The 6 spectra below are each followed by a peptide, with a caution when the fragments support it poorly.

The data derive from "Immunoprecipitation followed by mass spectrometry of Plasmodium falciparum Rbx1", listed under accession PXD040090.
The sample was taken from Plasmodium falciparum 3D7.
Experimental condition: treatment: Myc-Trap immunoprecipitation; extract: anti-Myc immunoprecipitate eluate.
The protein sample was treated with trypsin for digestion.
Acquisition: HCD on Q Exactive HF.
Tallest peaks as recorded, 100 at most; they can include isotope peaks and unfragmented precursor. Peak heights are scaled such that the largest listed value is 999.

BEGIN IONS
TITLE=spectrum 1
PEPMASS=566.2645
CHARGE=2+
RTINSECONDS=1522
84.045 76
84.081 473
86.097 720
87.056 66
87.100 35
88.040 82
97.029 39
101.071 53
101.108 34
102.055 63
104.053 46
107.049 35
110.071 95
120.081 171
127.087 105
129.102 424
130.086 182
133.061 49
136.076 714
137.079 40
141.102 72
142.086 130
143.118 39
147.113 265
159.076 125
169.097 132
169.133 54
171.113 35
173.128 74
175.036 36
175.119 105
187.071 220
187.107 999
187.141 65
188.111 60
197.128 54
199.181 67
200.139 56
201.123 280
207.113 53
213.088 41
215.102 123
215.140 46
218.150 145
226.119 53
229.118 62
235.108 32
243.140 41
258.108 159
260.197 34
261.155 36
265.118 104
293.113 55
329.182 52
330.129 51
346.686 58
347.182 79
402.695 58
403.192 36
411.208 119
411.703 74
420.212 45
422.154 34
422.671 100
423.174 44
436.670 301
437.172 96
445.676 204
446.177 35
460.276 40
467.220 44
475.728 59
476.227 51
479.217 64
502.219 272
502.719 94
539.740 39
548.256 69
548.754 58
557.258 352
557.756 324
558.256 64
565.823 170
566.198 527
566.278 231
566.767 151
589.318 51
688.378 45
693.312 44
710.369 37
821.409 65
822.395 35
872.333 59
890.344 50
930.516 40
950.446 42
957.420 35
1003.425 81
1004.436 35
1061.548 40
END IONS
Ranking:
1) YEEVALEIK and a calcium ion in place of two protons (+37.947 Da), position not fixed by the fragments - 90%
Annotation:
| m/z | ion |
|---|---|
| 84.045 | Imm-E-H2O |
| 84.081 | Imm-K-NH3 |
| 86.097 | Imm-L/I |
| 87.100 | Imm-L/I 13C |
| 101.108 | Imm-K |
| 102.055 | Imm-E |
| 129.102 | y1-H2O |
| 130.086 | y1-NH3 |
| 136.076 | Imm-Y |
| 137.079 | Imm-Y 13C |
| 147.113 | y1 |
| 260.197 | y2 |
| 265.118 | a2 |
| 293.113 | b2 |
| 346.686 | y6-H2O²⁺ |
| 347.182 | y6-NH3²⁺ |
| 411.208 | y7-H2O²⁺ |
| 411.703 | y7-NH3²⁺ |
| 420.212 | y7²⁺ |
| 422.154 | b3 |
| 475.728 | y8-H2O²⁺ |
| 476.227 | y8-H2O²⁺ 13C |
| 557.258 | prec-H2O²⁺ |
| 557.756 | prec-H2O²⁺ 13C |
| 558.256 | prec-H2O²⁺ 13C2 |
| 710.369 | y6 |
| 821.409 | y7-H2O |
| 822.395 | y7-NH3 |
| 872.333 | b7 |
| 950.446 | y8-H2O |

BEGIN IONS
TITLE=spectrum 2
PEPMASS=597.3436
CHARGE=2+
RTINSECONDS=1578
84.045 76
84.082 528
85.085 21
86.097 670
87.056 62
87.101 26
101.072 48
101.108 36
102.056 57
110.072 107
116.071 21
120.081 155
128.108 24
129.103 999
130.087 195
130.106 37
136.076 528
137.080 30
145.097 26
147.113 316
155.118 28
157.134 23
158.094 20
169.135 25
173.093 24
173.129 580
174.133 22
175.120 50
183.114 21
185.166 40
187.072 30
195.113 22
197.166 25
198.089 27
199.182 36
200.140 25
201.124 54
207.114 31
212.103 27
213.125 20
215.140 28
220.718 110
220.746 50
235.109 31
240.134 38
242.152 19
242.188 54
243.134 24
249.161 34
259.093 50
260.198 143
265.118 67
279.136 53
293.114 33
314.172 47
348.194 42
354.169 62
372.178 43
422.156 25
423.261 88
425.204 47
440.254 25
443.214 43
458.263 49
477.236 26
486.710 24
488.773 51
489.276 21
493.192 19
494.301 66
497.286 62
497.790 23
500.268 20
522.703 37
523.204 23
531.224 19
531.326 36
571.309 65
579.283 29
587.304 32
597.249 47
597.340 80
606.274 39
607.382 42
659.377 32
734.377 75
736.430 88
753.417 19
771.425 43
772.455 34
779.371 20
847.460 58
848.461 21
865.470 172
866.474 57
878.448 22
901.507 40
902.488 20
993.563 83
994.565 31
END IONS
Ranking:
1) SLKEELAYLK - 99%
Annotation:
| m/z | ion |
|---|---|
| 84.045 | Imm-E-H2O |
| 84.082 | Imm-K-NH3 |
| 85.085 | Imm-K-NH3 13C |
| 86.097 | Imm-L/I |
| 87.101 | Imm-L/I 13C |
| 101.108 | Imm-K |
| 102.056 | Imm-E |
| 129.103 | y1-H2O |
| 130.087 | y1-NH3 |
| 130.106 | y1-H2O 13C |
| 136.076 | Imm-Y |
| 137.080 | Imm-Y 13C |
| 147.113 | y1 |
| 173.129 | a2 |
| 174.133 | a2 13C |
| 183.114 | b2-H2O |
| 201.124 | b2 |
| 207.114 | internal-AY-CO |
| 215.140 | internal-EL-CO |
| 235.109 | internal-AY |
| 242.188 | y2-H2O |
| 243.134 | internal-EL |
| 259.093 | internal-EE |
| 260.198 | y2 |
| 314.172 | internal-ELA |
| 348.194 | internal-LAY |
| 354.169 | internal-EEL-H2O |
| 372.178 | internal-EEL |
| 423.261 | y3 |
| 440.254 | b4-H2O |
| 443.214 | internal-EELA |
| 458.263 | b4 |
| 477.236 | internal-ELAY |
| 488.773 | y8-NH3²⁺ |
| 489.276 | y8-NH3²⁺ 13C |
| 494.301 | y4 |
| 497.286 | y8²⁺ |
| 497.790 | y8²⁺ 13C |
| 587.304 | b5 |
| 597.340 | prec²⁺ |
| 607.382 | y5 |
| 736.430 | y6 |
| 753.417 | b7-H2O |
| 771.425 | b7 |
| 847.460 | y7-H2O |
| 848.461 | y7-H2O 13C |
| 865.470 | y7 |
| 866.474 | y7 13C |
| 993.563 | y8 |
| 994.565 | y8 13C |

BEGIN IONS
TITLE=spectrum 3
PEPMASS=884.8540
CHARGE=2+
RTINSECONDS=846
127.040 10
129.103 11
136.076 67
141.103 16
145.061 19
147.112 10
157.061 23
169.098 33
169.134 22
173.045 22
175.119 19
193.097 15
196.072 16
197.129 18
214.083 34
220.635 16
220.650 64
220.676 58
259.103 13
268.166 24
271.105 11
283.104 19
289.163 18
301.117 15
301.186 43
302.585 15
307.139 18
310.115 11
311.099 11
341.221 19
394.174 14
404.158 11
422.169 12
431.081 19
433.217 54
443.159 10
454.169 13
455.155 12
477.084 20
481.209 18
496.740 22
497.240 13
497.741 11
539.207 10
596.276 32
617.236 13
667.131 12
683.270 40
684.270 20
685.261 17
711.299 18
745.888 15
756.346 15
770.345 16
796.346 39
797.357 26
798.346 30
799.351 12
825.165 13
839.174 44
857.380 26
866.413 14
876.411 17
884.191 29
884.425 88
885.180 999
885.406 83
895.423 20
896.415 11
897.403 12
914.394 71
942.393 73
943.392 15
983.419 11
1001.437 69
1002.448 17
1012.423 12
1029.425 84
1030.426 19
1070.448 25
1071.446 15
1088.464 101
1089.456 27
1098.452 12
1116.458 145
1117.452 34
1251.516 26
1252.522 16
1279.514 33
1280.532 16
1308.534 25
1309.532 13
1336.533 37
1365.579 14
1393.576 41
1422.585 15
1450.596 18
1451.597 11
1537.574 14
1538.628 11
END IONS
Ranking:
1) GSSSGGGYS[+27.9949]SGSSSYGSGGR - 40%
2) GSSSGGGYSS[+27.9949]GSSSYGSGGR - 15%
3) GSSSGGGYSSGSSS[+27.9949]YGSGGR - 10%
4) GSSS[+27.9949]GGGYSSGSSSYGSGGR - 10%
The site of the modification is ambiguous.
Annotation (best match):
| m/z | ion |
|---|---|
| 136.076 | Imm-Y |
| 145.061 | b2 |
| 175.119 | y1 |
| 214.083 | b3-H2O |
| 259.103 | internal-SGGG |
| 289.163 | y3 |
| 301.117 | b4-H2O |
| 433.217 | y5 |
| 596.276 | y6 |
| 770.345 | y8 |
| 857.380 | y9 |
| 914.394 | y10 |
| 983.419 | y11-H2O |
| 1001.437 | y11 |
| 1002.448 | y11 13C |
| 1098.452 | y12-H2O |
| 1116.458 | y12 |
| 1117.452 | y12 13C |
| 1279.514 | y13 |
| 1336.533 | y14 |
| 1393.576 | y15 |
| 1450.596 | y16 |
| 1451.597 | y16 13C |
| 1537.574 | b18 |

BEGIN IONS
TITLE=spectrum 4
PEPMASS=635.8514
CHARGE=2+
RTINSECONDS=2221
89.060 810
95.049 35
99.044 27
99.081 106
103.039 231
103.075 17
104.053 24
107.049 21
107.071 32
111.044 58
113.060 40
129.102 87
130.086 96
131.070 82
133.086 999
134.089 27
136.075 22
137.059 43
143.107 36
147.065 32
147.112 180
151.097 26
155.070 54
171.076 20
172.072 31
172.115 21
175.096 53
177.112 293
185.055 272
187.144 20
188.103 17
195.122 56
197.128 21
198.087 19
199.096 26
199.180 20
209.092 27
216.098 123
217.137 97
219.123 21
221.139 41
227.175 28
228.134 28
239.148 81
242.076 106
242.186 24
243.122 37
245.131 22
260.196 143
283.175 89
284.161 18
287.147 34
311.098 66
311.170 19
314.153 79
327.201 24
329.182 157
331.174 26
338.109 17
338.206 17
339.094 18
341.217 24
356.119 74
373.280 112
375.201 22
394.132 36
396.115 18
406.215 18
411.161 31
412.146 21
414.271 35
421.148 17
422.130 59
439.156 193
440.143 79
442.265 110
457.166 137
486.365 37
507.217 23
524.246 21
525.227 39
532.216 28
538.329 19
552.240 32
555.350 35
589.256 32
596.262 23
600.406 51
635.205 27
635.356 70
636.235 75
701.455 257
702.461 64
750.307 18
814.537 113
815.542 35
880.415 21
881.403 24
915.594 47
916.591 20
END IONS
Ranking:
1) SN[-17.0265]GNTLTNILLK - 70%
Annotation:
| m/z | ion |
|---|---|
| 129.102 | y1-H2O |
| 130.086 | y1-NH3 |
| 147.112 | y1 |
| 185.055 | b2 |
| 242.076 | b3 |
| 242.186 | y2-H2O |
| 260.196 | y2 |
| 311.170 | internal-NTL-H2O |
| 329.182 | internal-NTL |
| 338.109 | b4-H2O |
| 339.094 | b4-NH3 |
| 341.217 | internal-NIL |
| 356.119 | b4 |
| 373.280 | y3 |
| 439.156 | b5-H2O |
| 440.143 | b5-NH3 |
| 442.265 | internal-LTNI |
| 457.166 | b5 |
| 486.365 | y4 |
| 552.240 | b6-H2O |
| 600.406 | y5 |
| 701.455 | y6 |
| 702.461 | y6 13C |
| 814.537 | y7 |
| 815.542 | y7 13C |
| 880.415 | b9-H2O |
| 881.403 | b9-NH3 |

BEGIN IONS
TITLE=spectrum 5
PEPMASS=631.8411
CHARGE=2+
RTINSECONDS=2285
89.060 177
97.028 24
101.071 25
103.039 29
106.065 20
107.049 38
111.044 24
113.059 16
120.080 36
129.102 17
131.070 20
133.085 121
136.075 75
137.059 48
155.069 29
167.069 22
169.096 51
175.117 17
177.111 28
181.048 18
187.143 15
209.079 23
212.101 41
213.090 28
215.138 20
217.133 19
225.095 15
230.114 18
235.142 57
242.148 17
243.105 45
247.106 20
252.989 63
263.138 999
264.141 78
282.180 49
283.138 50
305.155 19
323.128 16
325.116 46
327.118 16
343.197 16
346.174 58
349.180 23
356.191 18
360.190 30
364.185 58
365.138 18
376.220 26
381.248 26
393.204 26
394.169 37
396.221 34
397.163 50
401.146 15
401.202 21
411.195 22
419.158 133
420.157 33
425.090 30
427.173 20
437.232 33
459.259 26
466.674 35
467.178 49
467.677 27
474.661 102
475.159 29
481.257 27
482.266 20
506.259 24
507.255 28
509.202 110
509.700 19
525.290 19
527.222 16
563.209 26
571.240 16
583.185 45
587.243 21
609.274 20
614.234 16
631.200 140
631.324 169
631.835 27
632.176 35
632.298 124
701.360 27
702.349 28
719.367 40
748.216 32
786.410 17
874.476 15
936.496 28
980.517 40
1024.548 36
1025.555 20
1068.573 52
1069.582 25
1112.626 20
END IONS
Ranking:
1) VYTIQNPALPF - 99%
Annotation:
| m/z | ion |
|---|---|
| 101.071 | Imm-Q |
| 120.080 | Imm-F |
| 136.075 | Imm-Y |
| 235.142 | a2 |
| 263.138 | b2 |
| 264.141 | b2 13C |
| 282.180 | internal-PAL |
| 283.138 | internal-NPA |
| 343.197 | internal-TIQ |
| 346.174 | b3-H2O |
| 356.191 | internal-IQN |
| 364.185 | b3 |
| 376.220 | y3 |
| 396.221 | internal-NPAL |
| 411.195 | internal-QNPA |
| 459.259 | b4-H2O |
| 506.259 | internal-YTIQ |
| 631.835 | prec²⁺ |
| 701.360 | b6-H2O |
| 719.367 | b6 |
| 786.410 | y7 |

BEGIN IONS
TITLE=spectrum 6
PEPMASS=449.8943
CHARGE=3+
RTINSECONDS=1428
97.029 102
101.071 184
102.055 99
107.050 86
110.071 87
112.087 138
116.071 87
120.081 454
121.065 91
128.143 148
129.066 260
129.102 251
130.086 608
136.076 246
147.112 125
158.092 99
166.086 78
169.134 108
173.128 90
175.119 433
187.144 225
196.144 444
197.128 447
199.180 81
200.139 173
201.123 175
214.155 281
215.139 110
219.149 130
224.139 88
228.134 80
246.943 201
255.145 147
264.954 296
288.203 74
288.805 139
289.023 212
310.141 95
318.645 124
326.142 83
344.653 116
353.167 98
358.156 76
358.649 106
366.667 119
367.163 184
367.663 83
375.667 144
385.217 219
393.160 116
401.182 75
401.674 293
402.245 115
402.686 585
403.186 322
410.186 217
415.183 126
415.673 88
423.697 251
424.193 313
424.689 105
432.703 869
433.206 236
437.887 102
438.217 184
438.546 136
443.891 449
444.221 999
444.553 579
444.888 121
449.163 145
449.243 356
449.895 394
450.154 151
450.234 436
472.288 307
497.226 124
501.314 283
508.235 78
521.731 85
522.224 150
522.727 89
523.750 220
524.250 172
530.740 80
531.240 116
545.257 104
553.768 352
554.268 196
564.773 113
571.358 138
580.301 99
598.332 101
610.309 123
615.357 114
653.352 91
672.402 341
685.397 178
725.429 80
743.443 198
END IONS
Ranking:
1) QILEPNNVNLR plus a calcium ion in place of two protons (+37.947 Da), site not determined - 90%
Annotation:
| m/z | ion |
|---|---|
| 101.071 | a1 |
| 112.087 | Imm-R-NH3 |
| 158.092 | y1-NH3 |
| 175.119 | y1 |
| 214.155 | a2 |
| 224.139 | b2-H2O |
| 288.203 | y2 |
| 385.217 | y3-NH3 |
| 402.245 | y3 |
| 443.891 | prec-H2O³⁺ |
| 444.221 | prec-NH3³⁺ |
| 444.553 | prec-NH3³⁺ 13C |
| 444.888 | prec-NH3³⁺ 13C2 |
| 449.895 | prec³⁺ |
| 497.226 | y8²⁺ |
| 501.314 | y4 |
| 522.224 | b4 |
| 545.257 | y9-NH3²⁺ |
| 553.768 | y9²⁺ |
| 554.268 | y9²⁺ 13C |
| 598.332 | y5-NH3 |
| 610.309 | y10²⁺ |
| 615.357 | y5 |